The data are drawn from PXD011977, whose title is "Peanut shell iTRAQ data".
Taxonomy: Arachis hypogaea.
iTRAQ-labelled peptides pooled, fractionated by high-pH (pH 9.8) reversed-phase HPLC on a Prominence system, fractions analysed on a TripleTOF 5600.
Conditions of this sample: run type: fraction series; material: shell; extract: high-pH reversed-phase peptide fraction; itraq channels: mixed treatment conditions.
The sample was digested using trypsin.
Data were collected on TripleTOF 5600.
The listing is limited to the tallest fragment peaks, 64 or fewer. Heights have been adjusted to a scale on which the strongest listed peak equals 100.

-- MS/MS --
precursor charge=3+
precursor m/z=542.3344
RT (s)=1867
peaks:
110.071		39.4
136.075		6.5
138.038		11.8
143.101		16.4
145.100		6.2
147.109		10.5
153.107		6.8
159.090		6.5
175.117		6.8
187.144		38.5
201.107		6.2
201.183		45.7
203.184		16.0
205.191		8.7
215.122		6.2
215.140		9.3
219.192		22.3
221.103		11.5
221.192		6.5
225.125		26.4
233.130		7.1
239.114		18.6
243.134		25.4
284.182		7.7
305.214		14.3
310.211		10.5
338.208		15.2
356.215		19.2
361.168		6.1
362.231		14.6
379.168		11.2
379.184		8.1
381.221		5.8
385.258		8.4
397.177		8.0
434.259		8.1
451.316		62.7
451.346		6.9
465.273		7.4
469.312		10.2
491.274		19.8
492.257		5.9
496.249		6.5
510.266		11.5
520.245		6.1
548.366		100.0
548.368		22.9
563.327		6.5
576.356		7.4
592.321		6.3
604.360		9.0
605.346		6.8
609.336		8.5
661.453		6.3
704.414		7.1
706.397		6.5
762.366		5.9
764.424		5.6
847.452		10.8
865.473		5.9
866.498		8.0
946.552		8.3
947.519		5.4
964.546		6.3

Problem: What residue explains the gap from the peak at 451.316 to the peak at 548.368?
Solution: The separation is 97.052, consistent with proline (P) at residue mass 97.053.

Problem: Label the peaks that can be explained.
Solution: y1+ +K(itraq8) 451.316, y2+ +P 548.368, y3+ +I 661.453, b2+ +(ac)-VT 243.134, b3+ +I 356.215, b7+ 764.424, b8+ +T 865.473, b9+ +V 964.546, b2-H2O+ 225.125, b3-H2O+ 338.208, b8-H2O+ 847.452, a2+ 215.140, internal VIP 310.211, imm(H) 110.071, intact tag 305.214

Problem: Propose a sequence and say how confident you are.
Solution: (ac)-VTILGTHTVIPK(itraq8), probability 99%

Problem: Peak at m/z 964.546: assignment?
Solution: The peak at m/z 964.546 is assigned to b9+, which represents the first 9 residues (VTILGTHTV), charge 1+.

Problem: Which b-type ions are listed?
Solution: b2, b3, b7, b8 and b9.

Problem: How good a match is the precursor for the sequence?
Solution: The theoretical value, m/z 542.3362, yields a relative error of -3.2 ppm.

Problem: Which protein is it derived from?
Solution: Spermidine hydroxycinnamoyl transferase (Ahy_B05g074902, A0A444Z027), residues 2 to 13; the same sequence is also encoded elsewhere (other genes: 3).